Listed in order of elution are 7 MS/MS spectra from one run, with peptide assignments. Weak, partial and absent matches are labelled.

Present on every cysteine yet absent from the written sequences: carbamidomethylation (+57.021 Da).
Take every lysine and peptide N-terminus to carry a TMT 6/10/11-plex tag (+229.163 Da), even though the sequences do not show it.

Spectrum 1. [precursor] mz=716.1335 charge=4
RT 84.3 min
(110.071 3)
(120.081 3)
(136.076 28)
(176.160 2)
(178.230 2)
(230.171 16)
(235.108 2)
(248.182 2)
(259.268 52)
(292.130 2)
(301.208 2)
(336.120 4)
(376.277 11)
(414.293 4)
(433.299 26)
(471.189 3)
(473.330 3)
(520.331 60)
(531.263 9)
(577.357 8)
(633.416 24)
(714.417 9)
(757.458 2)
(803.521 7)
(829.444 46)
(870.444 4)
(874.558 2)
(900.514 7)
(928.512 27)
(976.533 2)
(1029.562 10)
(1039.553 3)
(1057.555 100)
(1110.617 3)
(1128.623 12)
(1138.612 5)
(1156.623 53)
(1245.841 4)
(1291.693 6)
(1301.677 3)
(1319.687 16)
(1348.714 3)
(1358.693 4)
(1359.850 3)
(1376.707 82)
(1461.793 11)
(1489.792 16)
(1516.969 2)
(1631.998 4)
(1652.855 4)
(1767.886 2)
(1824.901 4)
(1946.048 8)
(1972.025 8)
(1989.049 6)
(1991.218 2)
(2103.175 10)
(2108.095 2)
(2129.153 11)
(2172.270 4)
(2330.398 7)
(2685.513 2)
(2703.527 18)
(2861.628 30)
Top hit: AIYHDVEVYGIYN[Deamidated]GYAGLISGK
How sure: fairly confident
Runners-up: none
Mods: deamidation on N13
Theoretical neutral mass: 2860.5053 Da
Error: -0.1 ppm
Cleavages seen: 20 of 21
Organism: Bacillus subtilis
Stretches of unproven order: G17-L18
Peak labels:
(110.071 3) <imm H>
(120.081 3) <n/a>
(136.076 28) <imm Y>
(176.160 2) <n/a>
(178.230 2) <n/a>
(230.171 16) <cleaved tag>
(235.108 2) <internal-YA>
(248.182 2) <n/a>
(259.268 52) <n/a>
(292.130 2) <internal-GYA>
(301.208 2) <b1>
(336.120 4) <internal-YN[Deamidated]G>
(376.277 11) <y1>
(414.293 4) <b2>
(433.299 26) <y2>
(471.189 3) <n/a>
(473.330 3) <n/a>
(520.331 60) <y3>
(531.263 9) <n/a>
(577.357 8) <b3>
(633.416 24) <y4>
(714.417 9) <b4>
(757.458 2) <n/a>
(803.521 7) <y6>
(829.444 46) <b5>
(870.444 4) <n/a>
(874.558 2) <y7>
(900.514 7) <a6>
(928.512 27) <b6>
(976.533 2) <n/a>
(1029.562 10) <a7>
(1039.553 3) <b7-H2O>
(1057.555 100) <b7>
(1110.617 3) <n/a>
(1128.623 12) <a8>
(1138.612 5) <b8-H2O>
(1156.623 53) <b8>
(1245.841 4) <n/a>
(1291.693 6) <a9>
(1301.677 3) <b9-H2O>
(1319.687 16) <b9>
(1348.714 3) <a10>
(1358.693 4) <b10-H2O>
(1359.850 3) <n/a>
(1376.707 82) <b10>
(1461.793 11) <a11>
(1489.792 16) <b11>
(1516.969 2) <n/a>
(1631.998 4) <n/a>
(1652.855 4) <b12>
(1767.886 2) <b13>
(1824.901 4) <b14>
(1946.048 8) <n/a>
(1972.025 8) <n/a>
(1989.049 6) <n/a>
(1991.218 2) <n/a>
(2103.175 10) <n/a>
(2108.095 2) <n/a>
(2129.153 11) <n/a>
(2172.270 4) <n/a>
(2330.398 7) <n/a>
(2685.513 2) <n/a>
(2703.527 18) <n/a>
(2861.628 30) <n/a>

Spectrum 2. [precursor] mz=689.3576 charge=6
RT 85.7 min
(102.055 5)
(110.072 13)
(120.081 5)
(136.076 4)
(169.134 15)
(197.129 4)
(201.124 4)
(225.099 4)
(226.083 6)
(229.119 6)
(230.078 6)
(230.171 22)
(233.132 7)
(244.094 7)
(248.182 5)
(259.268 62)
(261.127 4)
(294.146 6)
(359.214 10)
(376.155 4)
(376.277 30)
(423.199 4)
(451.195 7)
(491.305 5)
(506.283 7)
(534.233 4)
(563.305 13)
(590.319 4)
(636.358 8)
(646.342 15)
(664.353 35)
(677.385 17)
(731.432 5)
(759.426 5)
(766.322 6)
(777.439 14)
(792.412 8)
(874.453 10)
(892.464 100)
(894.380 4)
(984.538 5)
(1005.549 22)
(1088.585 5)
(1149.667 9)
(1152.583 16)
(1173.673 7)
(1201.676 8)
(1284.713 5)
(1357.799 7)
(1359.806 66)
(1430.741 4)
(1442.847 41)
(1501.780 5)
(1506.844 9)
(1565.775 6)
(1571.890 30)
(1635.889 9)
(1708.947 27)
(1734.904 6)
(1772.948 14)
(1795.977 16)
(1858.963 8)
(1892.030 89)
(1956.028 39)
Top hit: EFGTLDIM[Oxidation]INN[Deamidated]AGLENPVPSHEMPLKDWEK picked at isotope +2
How sure: doubtful
Runners-up: EFGTLDIM[Oxidation]IN[Deamidated]NAGLENPVPSHEMPLKDWEK picked at isotope +2 (doubtful); EFGTLDIM[Oxidation]INNAGLEN[Deamidated]PVPSHEMPLKDWEK picked at isotope +2 (doubtful); EFGTLDIM[Oxidation]INNAGLENPVPSHEMPLKDWEK picked at isotope +3 (doubtful)
Either deamidation, or the instrument picked a heavier isotope.
Peak labels (best match):
(102.055 5) <imm E>
(110.072 13) <imm H>
(120.081 5) <imm F>
(136.076 4) <n/a>
(169.134 15) <n/a>
(197.129 4) <n/a>
(201.124 4) <n/a>
(225.099 4) <n/a>
(226.083 6) <n/a>
(229.119 6) <n/a>
(230.078 6) <n/a>
(230.171 22) <cleaved tag>
(233.132 7) <n/a>
(244.094 7) <internal-N[Deamidated]AG>
(248.182 5) <n/a>
(259.268 62) <n/a>
(261.127 4) <n/a>
(294.146 6) <n/a>
(359.214 10) <b1>
(376.155 4) <internal-DIM[Oxidation]>
(376.277 30) <y1>
(423.199 4) <n/a>
(451.195 7) <internal-PSHE>
(491.305 5) <n/a>
(506.283 7) <b2>
(534.233 4) <n/a>
(563.305 13) <b3>
(590.319 4) <n/a>
(636.358 8) <a4>
(646.342 15) <b4-H2O>
(664.353 35) <b4>
(677.385 17) <n/a>
(731.432 5) <n/a>
(759.426 5) <b5-H2O>
(766.322 6) <n/a>
(777.439 14) <b5>
(792.412 8) <n/a>
(874.453 10) <b6-H2O>
(892.464 100) <b6>
(894.380 4) <n/a>
(984.538 5) <n/a>
(1005.549 22) <b7>
(1088.585 5) <b8-CH4SO>
(1149.667 9) <n/a>
(1152.583 16) <b8>
(1173.673 7) <n/a>
(1201.676 8) <b9-CH4SO>
(1284.713 5) <n/a>
(1357.799 7) <n/a>
(1359.806 66) <n/a>
(1430.741 4) <b11-CH4SO>
(1442.847 41) <n/a>
(1501.780 5) <b12-CH4SO>
(1506.844 9) <n/a>
(1565.775 6) <b12>
(1571.890 30) <n/a>
(1635.889 9) <n/a>
(1708.947 27) <n/a>
(1734.904 6) <n/a>
(1772.948 14) <n/a>
(1795.977 16) <n/a>
(1858.963 8) <n/a>
(1892.030 89) <n/a>
(1956.028 39) <n/a>

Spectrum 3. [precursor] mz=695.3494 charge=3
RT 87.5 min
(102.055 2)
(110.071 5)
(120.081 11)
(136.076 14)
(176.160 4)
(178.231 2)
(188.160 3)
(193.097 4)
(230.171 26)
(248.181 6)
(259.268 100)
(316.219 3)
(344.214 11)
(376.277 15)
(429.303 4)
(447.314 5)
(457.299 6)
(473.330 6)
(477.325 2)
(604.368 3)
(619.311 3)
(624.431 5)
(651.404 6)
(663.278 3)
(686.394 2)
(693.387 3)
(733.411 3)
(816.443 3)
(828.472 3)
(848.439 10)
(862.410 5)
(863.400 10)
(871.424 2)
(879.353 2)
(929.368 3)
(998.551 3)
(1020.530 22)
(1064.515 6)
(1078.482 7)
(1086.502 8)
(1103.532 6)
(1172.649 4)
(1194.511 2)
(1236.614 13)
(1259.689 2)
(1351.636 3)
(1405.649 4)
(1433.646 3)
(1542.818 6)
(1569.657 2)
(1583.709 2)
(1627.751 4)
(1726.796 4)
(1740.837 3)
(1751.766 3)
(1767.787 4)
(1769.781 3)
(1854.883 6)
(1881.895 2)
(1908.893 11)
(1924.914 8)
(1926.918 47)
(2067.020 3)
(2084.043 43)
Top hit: NIFEDTDFAEGFAK, carrying a sodium ion in place of a proton (+21.982 Da) at an undetermined site
How sure: fairly confident
Runners-up: none
Organism: Bacillus subtilis
Peak labels:
(102.055 2) <imm E>
(110.071 5) <n/a>
(120.081 11) <imm F>
(136.076 14) <n/a>
(176.160 4) <n/a>
(178.231 2) <n/a>
(188.160 3) <n/a>
(193.097 4) <n/a>
(230.171 26) <cleaved tag>
(248.181 6) <n/a>
(259.268 100) <n/a>
(316.219 3) <a1>
(344.214 11) <b1>
(376.277 15) <y1>
(429.303 4) <a2>
(447.314 5) <y2>
(457.299 6) <b2>
(473.330 6) <n/a>
(477.325 2) <n/a>
(604.368 3) <b3>
(619.311 3) <n/a>
(624.431 5) <n/a>
(651.404 6) <y4>
(663.278 3) <n/a>
(686.394 2) <n/a>
(693.387 3) <n/a>
(733.411 3) <b4>
(816.443 3) <n/a>
(828.472 3) <n/a>
(848.439 10) <b5>
(862.410 5) <y13-NH3²⁺>
(863.400 10) <n/a>
(871.424 2) <n/a>
(879.353 2) <n/a>
(929.368 3) <n/a>
(998.551 3) <y7>
(1020.530 22) <n/a>
(1064.515 6) <n/a>
(1078.482 7) <n/a>
(1086.502 8) <b7>
(1103.532 6) <n/a>
(1172.649 4) <n/a>
(1194.511 2) <n/a>
(1236.614 13) <y9>
(1259.689 2) <n/a>
(1351.636 3) <y10>
(1405.649 4) <a10>
(1433.646 3) <b10>
(1542.818 6) <n/a>
(1569.657 2) <n/a>
(1583.709 2) <n/a>
(1627.751 4) <y12>
(1726.796 4) <n/a>
(1740.837 3) <y13>
(1751.766 3) <n/a>
(1767.787 4) <n/a>
(1769.781 3) <n/a>
(1854.883 6) <n/a>
(1881.895 2) <n/a>
(1908.893 11) <n/a>
(1924.914 8) <n/a>
(1926.918 47) <n/a>
(2067.020 3) <n/a>
(2084.043 43) <precursor>

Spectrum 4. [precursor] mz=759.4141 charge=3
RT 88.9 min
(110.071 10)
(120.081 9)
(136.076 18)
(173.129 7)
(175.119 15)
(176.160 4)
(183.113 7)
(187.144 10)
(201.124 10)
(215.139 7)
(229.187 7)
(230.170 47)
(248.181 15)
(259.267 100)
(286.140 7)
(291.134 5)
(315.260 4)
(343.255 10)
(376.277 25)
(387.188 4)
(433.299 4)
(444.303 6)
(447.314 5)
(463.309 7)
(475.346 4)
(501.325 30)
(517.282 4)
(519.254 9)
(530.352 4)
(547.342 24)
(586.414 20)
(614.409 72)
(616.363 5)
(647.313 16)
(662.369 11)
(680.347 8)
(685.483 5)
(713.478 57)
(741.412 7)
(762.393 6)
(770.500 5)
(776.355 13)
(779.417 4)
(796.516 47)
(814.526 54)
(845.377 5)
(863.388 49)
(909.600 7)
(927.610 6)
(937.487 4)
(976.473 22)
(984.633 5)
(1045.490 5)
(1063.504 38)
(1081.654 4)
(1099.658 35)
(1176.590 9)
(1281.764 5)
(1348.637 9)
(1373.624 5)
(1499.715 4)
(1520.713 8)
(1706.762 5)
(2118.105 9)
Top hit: LTGIVTLGDLSLSEQTNER picked at isotope +1
How sure: confident
Runners-up: none
Mods: only the fixed ones
Theoretical neutral mass: 2274.2270 Da
Cleavages seen: 16 of 18
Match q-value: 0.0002
Organism: Bacillus subtilis
Stretches of unproven order: T16-E18
Peak labels:
(110.071 10) <n/a>
(120.081 9) <n/a>
(136.076 18) <n/a>
(173.129 7) <internal-VT-CO>
(175.119 15) <y1>
(176.160 4) <n/a>
(183.113 7) <internal-VT-H2O>
(187.144 10) <internal-TL-CO>
(201.124 10) <internal-VT>
(215.139 7) <internal-TL>
(229.187 7) <n/a>
(230.170 47) <cleaved tag>
(248.181 15) <n/a>
(259.267 100) <n/a>
(286.140 7) <internal-LGD>
(291.134 5) <n/a>
(315.260 4) <a1>
(343.255 10) <b1>
(376.277 25) <n/a>
(387.188 4) <internal-TLGD>
(433.299 4) <n/a>
(444.303 6) <b2>
(447.314 5) <n/a>
(463.309 7) <n/a>
(475.346 4) <n/a>
(501.325 30) <b3>
(517.282 4) <n/a>
(519.254 9) <y4>
(530.352 4) <n/a>
(547.342 24) <n/a>
(586.414 20) <a4>
(614.409 72) <b4>
(616.363 5) <n/a>
(647.313 16) <y5>
(662.369 11) <n/a>
(680.347 8) <n/a>
(685.483 5) <a5>
(713.478 57) <b5>
(741.412 7) <n/a>
(762.393 6) <n/a>
(770.500 5) <n/a>
(776.355 13) <y6>
(779.417 4) <n/a>
(796.516 47) <b6-H2O>
(814.526 54) <b6>
(845.377 5) <y7-H2O>
(863.388 49) <y7>
(909.600 7) <b7-H2O>
(927.610 6) <b7>
(937.487 4) <n/a>
(976.473 22) <y8>
(984.633 5) <b8>
(1045.490 5) <y9-H2O>
(1063.504 38) <y9>
(1081.654 4) <b9-H2O>
(1099.658 35) <b9>
(1176.590 9) <y10>
(1281.764 5) <b11-H2O>
(1348.637 9) <y12>
(1373.624 5) <n/a>
(1499.715 4) <n/a>
(1520.713 8) <n/a>
(1706.762 5) <n/a>
(2118.105 9) <n/a>

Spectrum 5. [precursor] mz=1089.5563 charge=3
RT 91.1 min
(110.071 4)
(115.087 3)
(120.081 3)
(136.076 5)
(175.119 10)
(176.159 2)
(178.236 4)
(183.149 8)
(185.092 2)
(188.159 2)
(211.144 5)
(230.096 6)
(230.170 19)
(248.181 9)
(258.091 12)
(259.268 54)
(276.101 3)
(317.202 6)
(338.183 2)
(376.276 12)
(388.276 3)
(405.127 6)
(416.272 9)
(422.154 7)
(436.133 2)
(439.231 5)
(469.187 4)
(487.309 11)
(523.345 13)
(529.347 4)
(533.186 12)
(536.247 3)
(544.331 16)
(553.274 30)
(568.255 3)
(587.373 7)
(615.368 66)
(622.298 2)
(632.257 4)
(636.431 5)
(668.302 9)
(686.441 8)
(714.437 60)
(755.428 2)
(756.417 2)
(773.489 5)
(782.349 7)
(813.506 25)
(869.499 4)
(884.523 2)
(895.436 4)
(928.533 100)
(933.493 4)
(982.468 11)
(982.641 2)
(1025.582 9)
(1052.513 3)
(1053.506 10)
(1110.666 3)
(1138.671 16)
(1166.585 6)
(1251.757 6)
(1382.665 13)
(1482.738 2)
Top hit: SVAGAVVDPLLPCM[Oxidation]QVSELASLNN[Deamidated]NTYR picked at isotope +2
How sure: fairly confident
Runners-up: none
Mods: oxidation on M14 and deamidation on N24
Theoretical neutral mass: 3263.6369 Da
Cleavages seen: 22 of 27
Organism: Bacillus subtilis
Stretches of unproven order: P12-V16, S17-E18
Peak labels:
(110.071 4) <n/a>
(115.087 3) <n/a>
(120.081 3) <n/a>
(136.076 5) <imm Y>
(175.119 10) <y1>
(176.159 2) <n/a>
(178.236 4) <n/a>
(183.149 8) <internal-PL-CO>
(185.092 2) <n/a>
(188.159 2) <n/a>
(211.144 5) <internal-PL>
(230.096 6) <internal-PC-CO>
(230.170 19) <cleaved tag>
(248.181 9) <n/a>
(258.091 12) <internal-PC>
(259.268 54) <n/a>
(276.101 3) <internal-M[Oxidation]Q>
(317.202 6) <b1>
(338.183 2) <y2>
(376.276 12) <n/a>
(388.276 3) <a2>
(405.127 6) <internal-PCM[Oxidation]>
(416.272 9) <b2>
(422.154 7) <n/a>
(436.133 2) <internal-CM[Oxidation]Q>
(439.231 5) <y3>
(469.187 4) <n/a>
(487.309 11) <b3>
(523.345 13) <n/a>
(529.347 4) <n/a>
(533.186 12) <internal-PCM[Oxidation]Q>
(536.247 3) <y4-NH3>
(544.331 16) <b4>
(553.274 30) <y4>
(568.255 3) <n/a>
(587.373 7) <a5>
(615.368 66) <b5>
(622.298 2) <n/a>
(632.257 4) <internal-PCM[Oxidation]QV>
(636.431 5) <n/a>
(668.302 9) <y5>
(686.441 8) <a6>
(714.437 60) <b6>
(755.428 2) <n/a>
(756.417 2) <n/a>
(773.489 5) <n/a>
(782.349 7) <y6>
(813.506 25) <b7>
(869.499 4) <n/a>
(884.523 2) <n/a>
(895.436 4) <y7>
(928.533 100) <b8>
(933.493 4) <n/a>
(982.468 11) <y8>
(982.641 2) <n/a>
(1025.582 9) <b9>
(1052.513 3) <n/a>
(1053.506 10) <y9>
(1110.666 3) <n/a>
(1138.671 16) <b10>
(1166.585 6) <y10>
(1251.757 6) <b11>
(1382.665 13) <y12>
(1482.738 2) <n/a>

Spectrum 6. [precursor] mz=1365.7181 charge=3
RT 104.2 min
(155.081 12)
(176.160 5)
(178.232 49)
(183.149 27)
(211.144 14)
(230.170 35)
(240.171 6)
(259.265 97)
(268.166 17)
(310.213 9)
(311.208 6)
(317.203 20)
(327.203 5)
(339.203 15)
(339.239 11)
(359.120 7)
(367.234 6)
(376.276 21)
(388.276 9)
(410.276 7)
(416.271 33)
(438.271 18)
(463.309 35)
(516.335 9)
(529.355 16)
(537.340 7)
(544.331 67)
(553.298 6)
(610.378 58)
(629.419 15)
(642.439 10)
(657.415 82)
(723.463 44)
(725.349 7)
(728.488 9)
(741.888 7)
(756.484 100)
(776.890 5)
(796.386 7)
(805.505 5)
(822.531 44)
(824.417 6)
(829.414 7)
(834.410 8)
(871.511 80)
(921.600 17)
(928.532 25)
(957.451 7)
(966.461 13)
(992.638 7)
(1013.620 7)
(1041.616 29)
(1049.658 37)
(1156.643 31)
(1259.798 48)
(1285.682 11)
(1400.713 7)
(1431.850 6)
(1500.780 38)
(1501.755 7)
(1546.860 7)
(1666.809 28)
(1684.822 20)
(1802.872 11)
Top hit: SVQLVN[Deamidated]GIDEDM[Oxidation]NSYTVGPIVAN[Deamidated]GDPIGAVVIFSK
How sure: leaning
Runners-up: SVQLVN[Deamidated]GIDEDM[Oxidation]NSYTVGPIVANGDPIGAVVIFSK picked at isotope +1 (doubtful); SVQLVN[Deamidated]GIDEDM[Oxidation]N[Deamidated]SYTVGPIVANGDPIGAVVIFSK (doubtful)
Organism: Bacillus subtilis
Peak labels (best match):
(155.081 12) <internal-GP>
(176.160 5) <n/a>
(178.232 49) <n/a>
(183.149 27) <internal-PI-CO>
(211.144 14) <internal-PI>
(230.170 35) <cleaved tag>
(240.171 6) <n/a>
(259.265 97) <n/a>
(268.166 17) <internal-GPI>
(310.213 9) <internal-PIV>
(311.208 6) <n/a>
(317.203 20) <b1>
(327.203 5) <internal-GAVV>
(339.203 15) <internal-PIGA>
(339.239 11) <n/a>
(359.120 7) <internal-AN[Deamidated]GD>
(367.234 6) <internal-VGPI>
(376.276 21) <y1>
(388.276 9) <a2>
(410.276 7) <n/a>
(416.271 33) <b2>
(438.271 18) <internal-PIGAV>
(463.309 35) <y2>
(516.335 9) <a3>
(529.355 16) <n/a>
(537.340 7) <internal-PIGAVV>
(544.331 67) <b3>
(553.298 6) <internal-PIVAN[Deamidated]G>
(610.378 58) <y3>
(629.419 15) <a4>
(642.439 10) <n/a>
(657.415 82) <b4>
(723.463 44) <y4>
(725.349 7) <n/a>
(728.488 9) <a5>
(741.888 7) <n/a>
(756.484 100) <b5>
(776.890 5) <n/a>
(796.386 7) <n/a>
(805.505 5) <y5-NH3>
(822.531 44) <y5>
(824.417 6) <n/a>
(829.414 7) <n/a>
(834.410 8) <n/a>
(871.511 80) <b6>
(921.600 17) <y6>
(928.532 25) <b7>
(957.451 7) <n/a>
(966.461 13) <n/a>
(992.638 7) <y7>
(1013.620 7) <a8>
(1041.616 29) <b8>
(1049.658 37) <y8>
(1156.643 31) <b9>
(1259.798 48) <y10>
(1285.682 11) <b10>
(1400.713 7) <b11>
(1431.850 6) <y12>
(1500.780 38) <n/a>
(1501.755 7) <n/a>
(1546.860 7) <y13>
(1666.809 28) <n/a>
(1684.822 20) <b14-CH4SO>
(1802.872 11) <n/a>

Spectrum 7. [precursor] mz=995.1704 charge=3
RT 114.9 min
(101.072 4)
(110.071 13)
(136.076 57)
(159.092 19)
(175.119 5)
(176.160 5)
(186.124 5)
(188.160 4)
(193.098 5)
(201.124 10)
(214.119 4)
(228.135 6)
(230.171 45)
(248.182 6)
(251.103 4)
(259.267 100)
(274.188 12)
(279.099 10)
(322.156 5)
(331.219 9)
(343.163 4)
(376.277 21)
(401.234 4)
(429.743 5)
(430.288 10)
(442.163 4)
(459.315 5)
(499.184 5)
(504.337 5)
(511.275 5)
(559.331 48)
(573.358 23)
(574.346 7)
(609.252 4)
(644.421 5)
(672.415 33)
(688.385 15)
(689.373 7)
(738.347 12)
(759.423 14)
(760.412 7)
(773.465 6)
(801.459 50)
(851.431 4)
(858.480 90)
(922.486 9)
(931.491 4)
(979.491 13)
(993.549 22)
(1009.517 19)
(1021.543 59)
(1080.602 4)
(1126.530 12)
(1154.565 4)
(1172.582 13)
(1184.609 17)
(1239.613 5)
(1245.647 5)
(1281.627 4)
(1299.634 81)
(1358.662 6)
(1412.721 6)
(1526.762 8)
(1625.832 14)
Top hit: TVEIEGYYDINVWYSYADNT[Dehydrated]K
How sure: fairly confident
Runners-up: none
Mods: dehydration on T20
Theoretical neutral mass: 2982.4693 Da
Error: +6.7 ppm
Cleavages seen: 20 of 20
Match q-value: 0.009
Organism: Bacillus subtilis
Stretches of unproven order: none
Peak labels:
(101.072 4) <n/a>
(110.071 13) <n/a>
(136.076 57) <imm Y>
(159.092 19) <imm W>
(175.119 5) <n/a>
(176.160 5) <n/a>
(186.124 5) <internal-NV-CO>
(188.160 4) <n/a>
(193.098 5) <n/a>
(201.124 10) <n/a>
(214.119 4) <internal-NV>
(228.135 6) <internal-IN>
(230.171 45) <cleaved tag>
(248.182 6) <n/a>
(251.103 4) <internal-YS>
(259.267 100) <n/a>
(274.188 12) <n/a>
(279.099 10) <internal-YD>
(322.156 5) <n/a>
(331.219 9) <b1>
(343.163 4) <internal-DIN>
(376.277 21) <y1>
(401.234 4) <n/a>
(429.743 5) <n/a>
(430.288 10) <b2>
(442.163 4) <internal-YYD>
(459.315 5) <y2>
(499.184 5) <internal-GYYD>
(504.337 5) <n/a>
(511.275 5) <n/a>
(559.331 48) <b3>
(573.358 23) <y3>
(574.346 7) <n/a>
(609.252 4) <n/a>
(644.421 5) <a4>
(672.415 33) <b4>
(688.385 15) <y4>
(689.373 7) <n/a>
(738.347 12) <n/a>
(759.423 14) <y5>
(760.412 7) <n/a>
(773.465 6) <a5>
(801.459 50) <b5>
(851.431 4) <n/a>
(858.480 90) <b6>
(922.486 9) <y6>
(931.491 4) <n/a>
(979.491 13) <n/a>
(993.549 22) <a7>
(1009.517 19) <y7>
(1021.543 59) <b7>
(1080.602 4) <n/a>
(1126.530 12) <n/a>
(1154.565 4) <y8-H2O>
(1172.582 13) <y8>
(1184.609 17) <b8>
(1239.613 5) <n/a>
(1245.647 5) <n/a>
(1281.627 4) <b9-H2O>
(1299.634 81) <b9>
(1358.662 6) <y9>
(1412.721 6) <b10>
(1526.762 8) <b11>
(1625.832 14) <b12>

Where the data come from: Sample organism: Bacillus subtilis PY79. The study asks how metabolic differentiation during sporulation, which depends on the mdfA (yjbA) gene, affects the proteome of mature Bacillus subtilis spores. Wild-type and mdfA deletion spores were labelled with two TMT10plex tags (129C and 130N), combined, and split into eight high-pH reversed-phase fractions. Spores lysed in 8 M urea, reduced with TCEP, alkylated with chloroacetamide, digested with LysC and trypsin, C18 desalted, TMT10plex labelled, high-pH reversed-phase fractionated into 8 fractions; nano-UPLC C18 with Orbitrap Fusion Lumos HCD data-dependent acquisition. The sample: strain: PY79; material: mature spores; extract: high pH reversed-phase peptide fraction; fraction: 4. Peptides were produced with trypsin as the protease.